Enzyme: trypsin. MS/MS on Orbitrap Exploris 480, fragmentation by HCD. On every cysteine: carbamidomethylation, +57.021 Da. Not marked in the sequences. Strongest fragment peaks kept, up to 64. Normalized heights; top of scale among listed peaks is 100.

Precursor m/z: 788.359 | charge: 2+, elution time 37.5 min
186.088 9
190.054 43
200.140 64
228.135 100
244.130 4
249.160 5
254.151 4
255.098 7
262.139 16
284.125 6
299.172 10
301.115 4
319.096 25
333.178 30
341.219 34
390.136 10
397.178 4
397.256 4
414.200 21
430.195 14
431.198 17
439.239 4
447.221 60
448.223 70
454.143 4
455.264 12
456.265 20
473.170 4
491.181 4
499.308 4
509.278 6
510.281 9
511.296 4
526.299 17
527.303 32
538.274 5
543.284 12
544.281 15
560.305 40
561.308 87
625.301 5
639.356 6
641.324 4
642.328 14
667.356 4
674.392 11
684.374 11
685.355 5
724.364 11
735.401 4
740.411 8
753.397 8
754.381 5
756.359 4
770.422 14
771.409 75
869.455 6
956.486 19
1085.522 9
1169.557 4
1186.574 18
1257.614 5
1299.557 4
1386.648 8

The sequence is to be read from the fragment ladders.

Precursor at m/z 788.359 and 2+, hence neutral mass 1574.703 Da.

y series, read from the C-terminus, beginning at water plus a proton (19.018):
y(n) 397.256: +378.238 = a stretch that the mass alone does not identify
y(n) 511.296: +114.040 = N
y(n) 639.356: +128.060 = possibly Q, or A + G (order not shown)
y(n) 740.411: +101.055 = T
y(n) 869.455: +129.044 = E
y(n) 956.486: +87.031 = S
y(n) 1085.522: +129.036 = E
y(n) 1186.574: +101.052 = T
y(n) 1257.614: +71.040 = A
y(n) 1386.648: +129.034 = E
Delta (MH+ - last y): 189.06 = M(+15.99) with the terminal +42.01

b ladder from the N-terminus, baseline proton = 1.007:
b1 190.054: +189.047 = M(+15.99) with the terminal +42.01
b2 319.096: +129.042 = E
b3 390.136: +71.040 = A
b4 491.181: +101.045 = T

Combined: (ac)-M(ox)EATESET(128.060 Da)N(378.238 Da). These steps give only the mass of each gap.

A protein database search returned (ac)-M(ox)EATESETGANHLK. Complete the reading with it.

128.060 = GA (calculated 128.059)
378.238 = HLK (calculated 378.238)
Whole peptide: calculated 1574.688 Da, measured 1574.703.

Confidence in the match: good
Fragment assignments: b1+ (190.05) | b2-CH4SO+ (255.10) | b2+ (319.10) | b3+ (390.14) | y3+ (397.26) | b4-H2O+ (473.17) | b4+ (491.18) | y4+ (511.30) | y6+ (639.36) | y7+ (740.41) | precursor-CH4SO++ (756.36) | y8+ (869.46) | y9+ (956.49) | y10+ (1085.52) | y11-NH3+ (1169.56) | y11+ (1186.57) | y12+ (1257.61) | y13+ (1386.65)